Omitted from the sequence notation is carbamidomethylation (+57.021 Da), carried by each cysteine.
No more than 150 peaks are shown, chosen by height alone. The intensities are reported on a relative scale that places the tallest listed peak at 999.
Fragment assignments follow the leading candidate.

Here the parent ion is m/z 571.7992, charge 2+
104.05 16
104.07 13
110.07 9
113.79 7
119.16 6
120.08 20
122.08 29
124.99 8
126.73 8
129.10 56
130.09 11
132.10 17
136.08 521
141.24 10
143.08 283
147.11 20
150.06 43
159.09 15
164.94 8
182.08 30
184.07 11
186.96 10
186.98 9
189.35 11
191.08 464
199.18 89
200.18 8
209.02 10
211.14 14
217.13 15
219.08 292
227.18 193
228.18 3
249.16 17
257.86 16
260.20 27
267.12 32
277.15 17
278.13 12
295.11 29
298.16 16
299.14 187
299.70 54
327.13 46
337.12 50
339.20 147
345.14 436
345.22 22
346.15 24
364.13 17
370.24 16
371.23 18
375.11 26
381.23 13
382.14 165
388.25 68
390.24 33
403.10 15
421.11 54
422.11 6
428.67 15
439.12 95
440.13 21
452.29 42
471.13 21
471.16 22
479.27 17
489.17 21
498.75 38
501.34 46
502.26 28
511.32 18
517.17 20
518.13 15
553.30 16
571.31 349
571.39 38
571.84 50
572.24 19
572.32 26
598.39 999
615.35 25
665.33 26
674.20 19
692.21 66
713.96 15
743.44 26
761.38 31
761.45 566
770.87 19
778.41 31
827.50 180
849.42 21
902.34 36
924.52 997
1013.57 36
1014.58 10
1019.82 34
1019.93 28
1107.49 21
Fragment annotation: y(1) at 147.11, y(2) at 260.20, y(3) at 388.25, y(4) at 501.34, y(5) at 598.39, y(5)(2+) at 299.70, y(6) at 761.45, y(6)(2+) at 381.23, y(7) at 924.52, b(2) at 219.08, b(3) at 382.14, y(1)-H2O at 129.10, y(1)-NH3 at 130.09, y(3)-H2O at 370.24, y(3)-NH3 at 371.23, b(3)-H2O at 364.13, a(2) at 191.08, internal PL at 211.14, internal MY-CO at 267.12, internal MY at 295.11, internal YY-CO at 299.14, internal YY at 327.13, internal PLQ at 339.20, internal PLQL at 452.29, internal YPLQ at 502.26, Imm-M at 104.05, Imm-Y at 136.08
Leading candidate: SMYYPLQLK
Confidence in the match: very strong, 99%
Mods: none
Formula: C54H83N11O14S
Error: -0.3 ppm
Share of listed intensity explained: 62%

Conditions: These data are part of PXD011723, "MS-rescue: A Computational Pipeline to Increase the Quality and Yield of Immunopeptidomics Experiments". The material is from Homo sapiens. The workflow contained no protease digestion step. MS/MS acquired on Orbitrap Fusion Lumos.